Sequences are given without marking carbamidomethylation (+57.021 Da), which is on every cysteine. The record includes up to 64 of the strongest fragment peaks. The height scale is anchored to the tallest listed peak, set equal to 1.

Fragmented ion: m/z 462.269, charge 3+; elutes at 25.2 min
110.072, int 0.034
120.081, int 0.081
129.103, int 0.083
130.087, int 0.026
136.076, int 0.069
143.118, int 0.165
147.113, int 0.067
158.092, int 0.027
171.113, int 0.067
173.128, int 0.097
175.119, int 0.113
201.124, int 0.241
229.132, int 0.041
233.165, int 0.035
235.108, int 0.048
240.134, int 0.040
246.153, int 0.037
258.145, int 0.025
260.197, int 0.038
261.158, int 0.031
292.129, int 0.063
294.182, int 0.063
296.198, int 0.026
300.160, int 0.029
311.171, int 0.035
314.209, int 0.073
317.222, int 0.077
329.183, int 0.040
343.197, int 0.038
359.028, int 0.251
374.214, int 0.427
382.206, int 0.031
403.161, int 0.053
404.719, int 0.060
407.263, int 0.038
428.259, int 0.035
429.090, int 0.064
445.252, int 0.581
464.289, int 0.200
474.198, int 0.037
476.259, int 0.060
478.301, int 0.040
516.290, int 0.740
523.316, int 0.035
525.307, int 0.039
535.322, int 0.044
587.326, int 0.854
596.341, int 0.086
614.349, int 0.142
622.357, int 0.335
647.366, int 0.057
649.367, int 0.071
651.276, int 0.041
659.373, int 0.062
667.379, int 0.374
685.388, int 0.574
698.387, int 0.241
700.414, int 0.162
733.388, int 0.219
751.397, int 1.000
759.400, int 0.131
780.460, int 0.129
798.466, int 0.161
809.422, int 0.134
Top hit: EKTIAAALAAAGAAR - 0.99
PTMs: none
Chemical formula: C59H105N19O19
Cleavages seen: 8 of 14
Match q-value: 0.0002
Protein match: PB1 domain-containing protein (PPAR00522_LOCUS13407, A0A7S0V5M7)
Location: 147-161
Measured neutral mass: 1383.785 Da
Stretches of unproven order: E1-K2, T3-A6, G12-A14
Peak identities: y1-17 = 158.092; y1 = 175.119; y2-17 = 229.132; b2-18 = 240.134; b2 = 258.145; b7^2 = 343.197; y4 = 374.214; y5 = 445.252; y6 = 516.290; b5-18 = 525.307; y7 = 587.326; b6-18 = 596.341; b6 = 614.349; b7-18 = 667.379; b7 = 685.388; y8 = 700.414; b8-18 = 780.460; b8 = 798.466

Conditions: The biological source of the sample is Polytomella sp. SAG 198.80. Proteins were subjected to digestion with trypsin. Acquisition was done on Q Exactive HF.